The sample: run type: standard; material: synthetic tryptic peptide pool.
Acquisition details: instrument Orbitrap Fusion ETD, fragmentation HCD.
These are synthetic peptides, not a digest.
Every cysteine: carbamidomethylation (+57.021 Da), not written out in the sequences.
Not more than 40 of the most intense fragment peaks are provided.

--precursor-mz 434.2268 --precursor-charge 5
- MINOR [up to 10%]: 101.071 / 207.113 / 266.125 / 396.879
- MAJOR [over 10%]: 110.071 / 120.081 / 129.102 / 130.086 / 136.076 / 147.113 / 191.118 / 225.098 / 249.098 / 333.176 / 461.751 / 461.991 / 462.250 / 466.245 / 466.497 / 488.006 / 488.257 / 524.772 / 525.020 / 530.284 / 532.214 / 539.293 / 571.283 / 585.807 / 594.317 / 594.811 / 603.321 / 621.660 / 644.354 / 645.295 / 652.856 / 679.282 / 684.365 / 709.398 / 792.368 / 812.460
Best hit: AFSHGSYLVQHQKIHTGEK
ID confidence: 0.99
Could also be: none found
Molecular formula: C97H147N29O28 | Mass error: +0.3 ppm | Explained intensity: 69% | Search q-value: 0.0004 | Observed mass: 2166.098 Da | Residues the ladder does not order: A1-Y7, H11-Q12, H15-T16, G17-E18
Assignments: imm(Q) = 101.071; imm(H) = 110.071; imm(F) = 120.081; y1-H2O+ = 129.102; y1-NH3+ = 130.086; imm(Y) = 136.076; y1+ = 147.113; a2+ = 191.118; internal-SH = 225.098; internal-QH = 266.125; y3+ = 333.176; y8-NH3++ = 462.250; y9-H2O++ = 530.284; y9++ = 539.293; y5+ = 571.283; y10-H2O++ = 594.317; y10-NH3++ = 594.811; y10++ = 603.321; y11++ = 652.856; y6+ = 684.365; y12++ = 709.398; y7+ = 812.460